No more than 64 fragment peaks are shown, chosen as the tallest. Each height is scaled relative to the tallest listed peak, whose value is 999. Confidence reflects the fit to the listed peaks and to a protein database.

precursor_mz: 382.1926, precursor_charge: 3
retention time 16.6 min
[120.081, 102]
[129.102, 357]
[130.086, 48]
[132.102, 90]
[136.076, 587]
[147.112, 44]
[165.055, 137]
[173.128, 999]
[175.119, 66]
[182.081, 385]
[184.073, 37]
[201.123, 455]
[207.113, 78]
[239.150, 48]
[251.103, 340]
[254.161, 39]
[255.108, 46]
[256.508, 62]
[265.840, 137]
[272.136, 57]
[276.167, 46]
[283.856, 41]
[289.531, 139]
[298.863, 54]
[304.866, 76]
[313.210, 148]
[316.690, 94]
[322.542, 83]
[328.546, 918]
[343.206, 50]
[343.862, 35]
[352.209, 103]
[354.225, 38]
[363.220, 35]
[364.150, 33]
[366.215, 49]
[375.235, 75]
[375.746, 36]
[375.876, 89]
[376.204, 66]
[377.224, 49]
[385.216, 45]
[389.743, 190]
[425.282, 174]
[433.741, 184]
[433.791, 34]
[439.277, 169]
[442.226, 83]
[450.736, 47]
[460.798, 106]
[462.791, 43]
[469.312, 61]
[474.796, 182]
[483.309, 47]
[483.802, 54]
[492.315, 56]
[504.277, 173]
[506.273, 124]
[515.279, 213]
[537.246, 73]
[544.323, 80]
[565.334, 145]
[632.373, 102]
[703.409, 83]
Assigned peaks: y1 (175.12), y2 (276.17), y3 (375.24), y4 (504.28), y5 (632.37), y5^2 (316.69), y6 (703.41), y6^2 (352.21), y7^2 (433.74), y6-H2O^2 (343.21), a2 (251.10), Y immonium (136.08)
Proposed peptide: DYYAKEVTR, probability 99%
PTMs: none
Precursor mass error: -0.1 ppm
Backbone bonds with an ion: 7 of 8
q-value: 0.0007
Protein: Transforming growth factor beta-1 proprotein (TGFB1, P01137)
Location: 102-110
Precursor neutral mass: 1143.556 Da
Residues the ladder does not order: D1-Y2

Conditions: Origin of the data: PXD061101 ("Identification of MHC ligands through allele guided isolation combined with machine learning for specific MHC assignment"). Species of origin: Homo sapiens. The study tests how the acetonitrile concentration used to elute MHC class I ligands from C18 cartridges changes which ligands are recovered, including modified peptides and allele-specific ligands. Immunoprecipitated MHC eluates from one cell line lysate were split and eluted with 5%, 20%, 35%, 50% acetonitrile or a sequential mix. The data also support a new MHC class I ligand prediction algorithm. Undigested sample; no protease applied. Instrument used: Q Exactive. Fragmentation used: HCD.